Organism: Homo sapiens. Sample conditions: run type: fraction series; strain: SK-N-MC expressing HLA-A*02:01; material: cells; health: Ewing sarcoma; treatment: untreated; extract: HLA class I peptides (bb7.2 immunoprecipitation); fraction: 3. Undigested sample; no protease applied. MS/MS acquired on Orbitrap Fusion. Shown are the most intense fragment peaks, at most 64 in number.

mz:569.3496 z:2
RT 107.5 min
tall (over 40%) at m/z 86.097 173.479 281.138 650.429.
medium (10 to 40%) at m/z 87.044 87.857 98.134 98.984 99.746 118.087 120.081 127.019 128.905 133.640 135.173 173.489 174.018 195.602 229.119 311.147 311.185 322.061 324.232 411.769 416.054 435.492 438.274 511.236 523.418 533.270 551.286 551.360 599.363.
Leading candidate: PLINIVIQEV (99%)
Calculated mass: 1136.6805 Da; Error: +3.6 ppm; Explained intensity: 27%; Bond coverage: 5 of 9; Taxon: Homo sapiens; Residues the ladder does not order: P1-I3, I7-E9
Fragment ions: 118.087 is y1 +V, 324.232 is b3 +PLI, 438.274 is b4 +N, 551.360 is b5 +I, 650.429 is b6 +V, 229.119 is y2-H2O, 86.097 is L/I immonium